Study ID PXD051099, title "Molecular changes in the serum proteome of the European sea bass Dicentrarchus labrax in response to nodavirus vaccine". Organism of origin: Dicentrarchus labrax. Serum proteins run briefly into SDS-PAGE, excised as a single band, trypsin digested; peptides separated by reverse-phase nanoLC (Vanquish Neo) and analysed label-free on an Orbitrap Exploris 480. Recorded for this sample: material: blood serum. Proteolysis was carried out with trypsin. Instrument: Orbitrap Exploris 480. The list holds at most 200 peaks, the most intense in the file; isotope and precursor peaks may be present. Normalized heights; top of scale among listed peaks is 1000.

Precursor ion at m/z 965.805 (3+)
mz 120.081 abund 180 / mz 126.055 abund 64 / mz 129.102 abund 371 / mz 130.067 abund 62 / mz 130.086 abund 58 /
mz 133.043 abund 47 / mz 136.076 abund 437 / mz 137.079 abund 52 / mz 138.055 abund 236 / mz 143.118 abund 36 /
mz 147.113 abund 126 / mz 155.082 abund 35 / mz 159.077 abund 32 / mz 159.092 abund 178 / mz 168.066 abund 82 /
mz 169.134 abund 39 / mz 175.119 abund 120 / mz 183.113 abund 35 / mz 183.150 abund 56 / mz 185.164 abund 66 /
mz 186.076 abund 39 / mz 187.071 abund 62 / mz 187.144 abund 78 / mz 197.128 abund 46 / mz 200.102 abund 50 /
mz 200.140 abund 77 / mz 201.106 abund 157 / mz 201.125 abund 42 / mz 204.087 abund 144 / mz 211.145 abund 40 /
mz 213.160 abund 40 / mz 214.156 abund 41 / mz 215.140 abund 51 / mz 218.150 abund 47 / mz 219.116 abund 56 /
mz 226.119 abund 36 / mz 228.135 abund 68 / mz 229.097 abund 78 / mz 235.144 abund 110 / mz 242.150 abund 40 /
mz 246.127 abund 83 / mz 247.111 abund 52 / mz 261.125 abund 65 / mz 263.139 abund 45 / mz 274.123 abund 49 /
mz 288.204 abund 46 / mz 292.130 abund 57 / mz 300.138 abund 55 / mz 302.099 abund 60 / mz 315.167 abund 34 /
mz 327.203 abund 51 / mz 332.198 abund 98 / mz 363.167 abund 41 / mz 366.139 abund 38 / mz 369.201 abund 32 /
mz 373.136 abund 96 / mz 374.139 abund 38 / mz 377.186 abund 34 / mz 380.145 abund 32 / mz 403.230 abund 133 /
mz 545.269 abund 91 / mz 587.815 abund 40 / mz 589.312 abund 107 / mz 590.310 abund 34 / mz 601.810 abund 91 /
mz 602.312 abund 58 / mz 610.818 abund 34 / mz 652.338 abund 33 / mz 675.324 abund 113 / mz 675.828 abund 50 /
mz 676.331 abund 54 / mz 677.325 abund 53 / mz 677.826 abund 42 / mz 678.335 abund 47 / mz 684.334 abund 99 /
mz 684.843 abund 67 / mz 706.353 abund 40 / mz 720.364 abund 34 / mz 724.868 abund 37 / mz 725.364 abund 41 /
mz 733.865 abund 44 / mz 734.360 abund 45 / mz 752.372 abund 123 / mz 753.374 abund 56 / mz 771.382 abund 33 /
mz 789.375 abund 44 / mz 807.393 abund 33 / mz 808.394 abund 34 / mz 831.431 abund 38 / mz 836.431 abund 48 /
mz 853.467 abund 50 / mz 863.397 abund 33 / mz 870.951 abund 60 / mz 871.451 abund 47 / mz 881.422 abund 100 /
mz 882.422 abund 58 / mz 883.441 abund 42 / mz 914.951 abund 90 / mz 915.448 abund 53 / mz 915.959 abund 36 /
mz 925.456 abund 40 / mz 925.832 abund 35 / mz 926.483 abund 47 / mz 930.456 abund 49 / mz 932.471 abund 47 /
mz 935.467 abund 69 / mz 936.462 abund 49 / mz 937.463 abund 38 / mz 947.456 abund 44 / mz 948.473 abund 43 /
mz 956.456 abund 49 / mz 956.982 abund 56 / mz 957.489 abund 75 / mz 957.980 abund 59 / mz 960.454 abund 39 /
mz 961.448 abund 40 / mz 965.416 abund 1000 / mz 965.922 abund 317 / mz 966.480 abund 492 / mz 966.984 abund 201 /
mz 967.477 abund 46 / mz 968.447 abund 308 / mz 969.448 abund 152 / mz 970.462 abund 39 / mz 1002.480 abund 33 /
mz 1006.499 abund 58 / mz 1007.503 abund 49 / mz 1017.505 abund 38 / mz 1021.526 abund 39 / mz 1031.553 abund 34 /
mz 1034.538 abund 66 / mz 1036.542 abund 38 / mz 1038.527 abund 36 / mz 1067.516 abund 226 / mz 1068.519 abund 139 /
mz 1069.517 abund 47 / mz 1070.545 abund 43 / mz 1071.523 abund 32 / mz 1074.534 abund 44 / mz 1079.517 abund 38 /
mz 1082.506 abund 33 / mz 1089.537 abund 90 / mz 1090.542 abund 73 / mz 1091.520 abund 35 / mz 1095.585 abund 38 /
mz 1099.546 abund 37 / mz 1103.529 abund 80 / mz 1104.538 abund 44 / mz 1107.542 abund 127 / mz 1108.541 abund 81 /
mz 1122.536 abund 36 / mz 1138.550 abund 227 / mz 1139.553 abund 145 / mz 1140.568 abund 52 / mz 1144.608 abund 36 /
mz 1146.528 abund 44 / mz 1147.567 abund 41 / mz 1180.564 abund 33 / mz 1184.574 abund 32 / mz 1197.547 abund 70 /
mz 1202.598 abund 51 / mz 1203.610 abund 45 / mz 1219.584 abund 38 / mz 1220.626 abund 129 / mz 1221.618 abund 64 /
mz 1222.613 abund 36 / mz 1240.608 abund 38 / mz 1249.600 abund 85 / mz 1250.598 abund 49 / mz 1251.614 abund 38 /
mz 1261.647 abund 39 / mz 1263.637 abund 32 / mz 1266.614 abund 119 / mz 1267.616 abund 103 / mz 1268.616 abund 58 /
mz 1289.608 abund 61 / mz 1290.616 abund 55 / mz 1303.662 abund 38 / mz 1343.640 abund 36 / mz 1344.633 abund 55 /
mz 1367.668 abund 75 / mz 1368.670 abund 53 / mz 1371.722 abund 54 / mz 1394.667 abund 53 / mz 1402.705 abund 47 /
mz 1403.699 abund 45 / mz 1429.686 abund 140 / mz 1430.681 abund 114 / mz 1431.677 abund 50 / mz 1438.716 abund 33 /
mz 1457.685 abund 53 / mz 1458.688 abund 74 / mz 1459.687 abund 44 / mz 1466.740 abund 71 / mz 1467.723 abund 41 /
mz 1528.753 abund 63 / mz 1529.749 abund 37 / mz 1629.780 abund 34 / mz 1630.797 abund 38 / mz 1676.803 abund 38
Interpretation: KVGGGYGSTQATIM[Oxidation]VYQAVSEYWANAK 99%
Formula: C129H195N33O41S | Explained intensity: 46% | Organism: Dicentrarchus labrax | Cleavage: one end was not made by the enzyme
Explained peaks: 147.113: y1, 218.150: y2, 332.198: y3, 403.230: y4, 589.312: y5, 752.372: y6, 881.422: y7, 968.447: y8, 1067.516: y9, 1138.550: y10, 1266.614: y11, 1429.686: y12, 1528.753: y13, 706.353: b8, 807.393: b9, 935.467: b10, 1006.499: b11, 1107.542: b12, 1220.626: b13, 610.818: b13(2+), 1367.668: b14, 684.334: b14(2+), 1466.740: b15, 733.865: b15(2+), 1629.780: b16, 914.951: b18(2+), 129.102: y1-H2O, 130.086: y1-NH3, 200.140: y2-H2O, 201.125: y2-NH3, 315.167: y3-NH3, 863.397: y7-H2O, 1249.600: y11-NH3, 211.145: b2-NH3, 545.269: b6-NH3, 1089.537: b12-H2O, 601.810: b13-H2O(2+), 1303.662: b14-CH4SO, 675.324: b14-H2O(2+), 724.868: b15-H2O(2+), 725.364: b15-NH3(2+), 187.144: int(TI-CO), 197.128: int(TI-H2O), 200.102: int(QA), 215.140: int(TI), 219.116: int(M[Oxidation]V-CO), 235.144: int(VY-CO), 247.111: int(M[Oxidation]V), 261.125: int(IM[Oxidation]), 263.139: int(VY), 292.130: int(YQ), 363.167: int(YQA), 380.145: int(SEY), 136.076: immonium Y, 159.092: immonium W, 137.079: immonium Y M+1, 590.310: y5 M+1, 602.312: b13-H2O(2+) M+1, 675.828: b14-H2O(2+) M+1, 676.331: b14-H2O(2+) M+2, 734.360: b15(2+) M+1, 753.374: y6 M+1, 808.394: b9 M+1, 882.422: y7 M+1, 915.448: b18(2+) M+1, 969.448: y8 M+1, 1007.503: b11 M+1, 1068.519: y9 M+1, 1069.517: y9 M+2, 1090.542: b12-H2O M+1, 1108.541: b12 M+1, 1139.553: y10 M+1, 1250.598: y11-NH3 M+1, 1267.616: y11 M+1, 1268.616: y11 M+2, 1368.670: b14 M+1, 1430.681: y12 M+1, 1431.677: y12 M+2, 1529.749: y13 M+1, 1630.797: b16 M+1